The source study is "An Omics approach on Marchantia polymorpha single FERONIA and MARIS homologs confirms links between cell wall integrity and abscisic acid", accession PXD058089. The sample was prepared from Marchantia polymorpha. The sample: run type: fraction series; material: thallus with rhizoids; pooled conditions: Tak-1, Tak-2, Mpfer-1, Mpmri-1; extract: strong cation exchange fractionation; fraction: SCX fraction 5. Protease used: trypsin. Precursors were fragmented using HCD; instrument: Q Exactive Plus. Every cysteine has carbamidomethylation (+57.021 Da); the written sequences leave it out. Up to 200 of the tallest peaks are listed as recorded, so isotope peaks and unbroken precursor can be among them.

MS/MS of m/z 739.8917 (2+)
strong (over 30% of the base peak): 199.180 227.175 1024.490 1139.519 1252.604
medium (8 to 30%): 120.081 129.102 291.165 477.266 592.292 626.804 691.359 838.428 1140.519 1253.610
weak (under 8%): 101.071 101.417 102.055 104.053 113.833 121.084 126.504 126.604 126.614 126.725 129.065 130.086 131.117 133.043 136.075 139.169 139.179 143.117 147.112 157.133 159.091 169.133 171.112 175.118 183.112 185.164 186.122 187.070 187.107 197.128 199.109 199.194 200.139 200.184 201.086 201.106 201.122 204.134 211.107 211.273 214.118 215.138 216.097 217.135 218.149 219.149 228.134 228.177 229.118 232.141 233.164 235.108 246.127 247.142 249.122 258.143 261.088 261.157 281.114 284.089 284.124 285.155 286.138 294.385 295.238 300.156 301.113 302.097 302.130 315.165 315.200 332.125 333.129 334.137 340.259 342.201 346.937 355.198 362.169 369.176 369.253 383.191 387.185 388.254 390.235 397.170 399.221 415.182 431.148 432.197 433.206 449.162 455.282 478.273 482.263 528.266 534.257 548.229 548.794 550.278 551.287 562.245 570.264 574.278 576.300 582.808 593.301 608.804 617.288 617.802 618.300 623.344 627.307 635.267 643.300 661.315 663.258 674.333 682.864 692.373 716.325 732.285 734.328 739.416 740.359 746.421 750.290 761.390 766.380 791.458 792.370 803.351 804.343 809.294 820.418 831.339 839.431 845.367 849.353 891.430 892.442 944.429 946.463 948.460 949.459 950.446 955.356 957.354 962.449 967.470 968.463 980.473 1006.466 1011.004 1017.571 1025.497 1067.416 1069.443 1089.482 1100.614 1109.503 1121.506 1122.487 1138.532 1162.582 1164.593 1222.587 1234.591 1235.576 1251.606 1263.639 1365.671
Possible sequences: {"LLIN[Deamidated]GEFVDSVSGK": "99%"}
Molecular formula: C66H107N15O23; Calculated mass: 1477.7664 Da; Precursor mass error: +1.6 ppm; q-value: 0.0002; Source protein: Aldehyde dehydrogenase domain-containing protein (AXG93_3825s1230, A0A176W9A7); Residues: 76-89; Protein's organism: Marchantia polymorpha; Precursor neutral mass: 1477.769 Da; Order not shown by the fragments: none
Interpreted peaks: 147.112 is y(1) | 204.134 is y(2) | 291.165 is y(3) | 390.235 is y(4) | 477.266 is y(5) | 592.292 is y(6) | 691.359 is y(7) | 838.428 is y(8) | 967.470 is y(9) | 1024.490 is y(10) | 1139.519 is y(11) | 570.264 is y(11)²⁺ | 1252.604 is y(12) | 626.804 is y(12)²⁺ | 227.175 is b(2) | 340.259 is b(3) | 455.282 is b(4) | 129.102 is y(1)-H2O | 130.086 is y(1)-NH3 | 186.122 is y(2)-H2O | 187.107 is y(2)-NH3 | 574.278 is y(6)-H2O | 674.333 is y(7)-NH3 | 820.418 is y(8)-H2O | 949.459 is y(9)-H2O | 950.446 is y(9)-NH3 | 1121.506 is y(11)-H2O | 1122.487 is y(11)-NH3 | 1234.591 is y(12)-H2O | 1235.576 is y(12)-NH3 | 617.802 is y(12)-H2O²⁺ | 623.344 is b(6)-H2O | 199.180 is a(2) | 187.070 is internal GE | 201.122 is internal IN[Deamidated]-CO | 219.149 is internal FV-CO | 229.118 is internal IN[Deamidated] | 247.142 is internal FV | 284.089 is internal N[Deamidated]GE-H2O | 286.138 is internal IN[Deamidated]G | 302.097 is internal N[Deamidated]GE | 334.137 is internal GEF | 342.201 is internal LIN[Deamidated] | 362.169 is internal FVD | 399.221 is internal LIN[Deamidated]G | 415.182 is internal IN[Deamidated]GE | 433.206 is internal GEFV | 449.162 is internal N[Deamidated]GEF | 102.055 is imm E | 120.081 is imm F | 121.084 is imm F M+1 | 200.184 is a(2) M+1 | 228.177 is b(2) M+1 | 478.273 is y(5) M+1 | 593.301 is y(6) M+1 | 618.300 is y(12)-H2O²⁺ M+1 | 627.307 is y(12)²⁺ M+1 | 839.431 is y(8) M+1 | 1025.497 is y(10) M+1 | 1140.519 is y(11) M+1 | 1253.610 is y(12) M+1